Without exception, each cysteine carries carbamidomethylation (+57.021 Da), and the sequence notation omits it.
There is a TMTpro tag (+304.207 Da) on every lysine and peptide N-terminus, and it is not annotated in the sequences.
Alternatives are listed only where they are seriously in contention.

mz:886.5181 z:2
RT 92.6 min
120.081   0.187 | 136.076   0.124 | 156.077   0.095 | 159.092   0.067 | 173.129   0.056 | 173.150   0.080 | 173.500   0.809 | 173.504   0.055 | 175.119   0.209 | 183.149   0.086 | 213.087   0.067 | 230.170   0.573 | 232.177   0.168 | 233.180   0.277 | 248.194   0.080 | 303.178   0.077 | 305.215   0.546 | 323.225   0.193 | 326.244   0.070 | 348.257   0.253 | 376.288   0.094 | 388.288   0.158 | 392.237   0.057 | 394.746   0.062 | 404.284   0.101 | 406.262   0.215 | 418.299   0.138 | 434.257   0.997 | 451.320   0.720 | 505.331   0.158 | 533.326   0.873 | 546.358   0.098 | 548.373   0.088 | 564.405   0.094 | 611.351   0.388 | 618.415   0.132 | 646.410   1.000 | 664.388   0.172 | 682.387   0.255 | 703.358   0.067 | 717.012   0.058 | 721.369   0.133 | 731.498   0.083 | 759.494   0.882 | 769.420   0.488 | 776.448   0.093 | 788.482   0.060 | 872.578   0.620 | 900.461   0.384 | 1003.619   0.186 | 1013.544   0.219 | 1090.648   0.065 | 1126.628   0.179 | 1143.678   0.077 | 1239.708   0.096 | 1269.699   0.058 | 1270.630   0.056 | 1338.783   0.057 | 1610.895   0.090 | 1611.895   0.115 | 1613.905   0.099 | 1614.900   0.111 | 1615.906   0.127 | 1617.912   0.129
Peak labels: y1 = 451.320 | y2 = 611.351 | y3 = 682.387 | y4 = 769.420 | y5 = 900.461 | y6 = 1013.544 | y7 = 1126.628 | y8 = 1239.708 | y9 = 1338.783 | b1 = 434.257 | b2 = 533.326 | b3 = 646.410 | b4 = 759.494 | b5 = 872.578 | b6 = 1003.619 | b7 = 1090.648 | b8-H2O = 1143.678 | a1 = 406.262 | a2 = 505.331 | a3 = 618.415 | a4 = 731.498 | internal-VLL = 326.244 | intact tag = 305.215
Ranking: {"EVLLLMSACK": "99%"}
Mods: only the fixed ones | Formula: C66[13C]14H140N14[15N]4O21S2 | Error: -0.9 ppm | Share of listed intensity explained: 60% | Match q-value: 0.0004 | From protein: Synaptoporin (Synpr, P22831) | Protein positions: 150-159 | Species: Rattus norvegicus | Residues whose order the peaks leave open: none

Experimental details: The sample derives from Rattus norvegicus. Whole brain lysed in urea, Lys-C and trypsin digestion, 11-plex or 16-plex TMT labelling, offline basic reversed-phase fractionation, acidic LC-MS/MS on Orbitrap Fusion. Sample details: material: whole brain. The digest was prepared with trypsin. Peptides were fragmented with HCD and the spectra were recorded on Orbitrap Fusion.